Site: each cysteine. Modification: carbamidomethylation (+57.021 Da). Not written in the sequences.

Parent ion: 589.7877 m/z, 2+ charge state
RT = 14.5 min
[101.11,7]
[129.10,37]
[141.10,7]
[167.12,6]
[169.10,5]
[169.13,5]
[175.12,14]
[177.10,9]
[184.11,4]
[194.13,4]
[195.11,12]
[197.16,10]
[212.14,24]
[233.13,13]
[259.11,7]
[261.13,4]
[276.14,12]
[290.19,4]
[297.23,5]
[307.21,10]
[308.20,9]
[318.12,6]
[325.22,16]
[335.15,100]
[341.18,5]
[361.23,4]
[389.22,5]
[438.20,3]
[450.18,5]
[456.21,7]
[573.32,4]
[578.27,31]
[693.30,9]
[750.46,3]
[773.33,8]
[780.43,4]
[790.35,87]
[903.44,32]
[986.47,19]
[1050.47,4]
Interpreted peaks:
mz,ion
175.12,y1 +R
335.15,y2 +C
450.18,y3 +D
578.27,y4 +K
693.30,y5 +D
790.35,y6 +P
903.44,y7 +L
1050.47,y8 +M(ox)
276.14,b2 +KM(ox)
389.22,b3 +L
318.12,y2-NH3
773.33,y6-NH3
986.47,y8-CH4SO
212.14,b2-CH4SO
259.11,b2-NH3
325.22,b3-CH4SO
780.43,b7-CH4SO
101.11,a1
361.23,a3
233.13,M(ox)L-CO internal
261.13,M(ox)L internal
341.18,PDK internal
456.21,PDKD internal
ID: KM(ox)LPDKDCR
Match probability: 99%
Calculated mass: 1177.5584 Da | Precursor error: +2.1 ppm | Share of listed intensity explained: 75% | Bond coverage: 8 of 8 | Protein: Cofilin-1 (CFL1, P23528) | Residues: 73-81 | Taxon: Homo sapiens | Observed mass: 1177.561 Da | Stretches of unproven order: none

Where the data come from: Sampled organism(s): Homo sapiens. Conditions of this sample: clinical group: histologically normal; time: adult; material: B cells; extract: basic reversed-phase peptide fractionation; method: basic reversed-phase fractionation, LTQ Orbitrap Velos; fraction: 17. Which fragmentation method? HCD.